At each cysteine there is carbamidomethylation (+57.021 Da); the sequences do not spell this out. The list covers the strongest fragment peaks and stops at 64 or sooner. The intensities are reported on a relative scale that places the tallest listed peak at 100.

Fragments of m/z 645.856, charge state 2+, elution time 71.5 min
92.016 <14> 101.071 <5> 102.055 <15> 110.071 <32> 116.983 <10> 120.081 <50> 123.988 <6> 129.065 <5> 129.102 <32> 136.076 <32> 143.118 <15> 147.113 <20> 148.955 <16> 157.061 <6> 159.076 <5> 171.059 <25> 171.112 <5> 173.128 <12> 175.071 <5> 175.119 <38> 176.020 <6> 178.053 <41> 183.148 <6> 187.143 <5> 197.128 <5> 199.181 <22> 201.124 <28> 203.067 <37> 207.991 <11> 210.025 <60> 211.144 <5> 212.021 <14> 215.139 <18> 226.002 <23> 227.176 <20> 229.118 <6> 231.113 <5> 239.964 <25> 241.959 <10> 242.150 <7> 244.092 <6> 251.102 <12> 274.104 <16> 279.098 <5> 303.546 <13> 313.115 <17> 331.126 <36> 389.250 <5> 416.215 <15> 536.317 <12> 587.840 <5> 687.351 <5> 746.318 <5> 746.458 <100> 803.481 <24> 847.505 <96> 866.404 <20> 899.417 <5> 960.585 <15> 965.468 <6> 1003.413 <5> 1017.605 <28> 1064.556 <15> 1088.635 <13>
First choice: SDAGITPLFLTR (near certain)
Elemental formula: C58H95N15O18
Matched intensity: 41%
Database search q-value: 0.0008
Organism: Homo sapiens
Peptide ends: one end was not made by the enzyme
Labelled peaks: {"imm F": 120.081, "a2": 175.071, "y1": 175.119, "b2": 203.067, "internal AGI": 242.150, "internal DAG": 244.092, "b3": 274.104, "b4-H2O": 313.115, "b4": 331.126, "y3": 389.250, "y4": 536.317, "y6": 746.458, "y7": 847.505, "y8": 960.585, "y9": 1017.605, "y10": 1088.635}

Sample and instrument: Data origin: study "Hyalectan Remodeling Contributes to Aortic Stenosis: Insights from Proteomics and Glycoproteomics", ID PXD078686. The sample was obtained from Homo sapiens. Sample details: material: aortic valve leaflet; extract: 4 M guanidine hydrochloride extract (core matrisome), deglycosylated. The enzyme used for digestion was trypsin. Spectra were recorded on Q Exactive HF using HCD fragmentation.